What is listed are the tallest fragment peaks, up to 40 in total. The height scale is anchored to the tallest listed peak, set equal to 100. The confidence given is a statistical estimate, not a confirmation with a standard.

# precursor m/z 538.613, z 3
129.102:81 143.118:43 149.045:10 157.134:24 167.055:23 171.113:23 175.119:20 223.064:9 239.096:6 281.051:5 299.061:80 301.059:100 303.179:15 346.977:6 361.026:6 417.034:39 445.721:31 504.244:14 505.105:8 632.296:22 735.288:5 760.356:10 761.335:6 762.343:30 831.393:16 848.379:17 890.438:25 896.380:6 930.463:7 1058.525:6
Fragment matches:
mz,ion
175.119,y1 +R
504.244,y4 +EAE
632.296,y5 +Q
760.356,y6 +Q
831.393,y7 +A
930.463,y8 +V
1058.525,y9 +Q
171.113,b2 +AV
143.118,a2
ID: AVEQKQVAQQEAER - 99%
Calculated mass: 1612.8169 Da
Backbone bonds with an ion: 8 of 13
Precursor neutral mass: 1612.817 Da
Order taken from the database: A1-V2, E3-K5, E11-E13

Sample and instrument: The peptides result from digestion with trypsin. Instrument for these spectra: Q Exactive HF.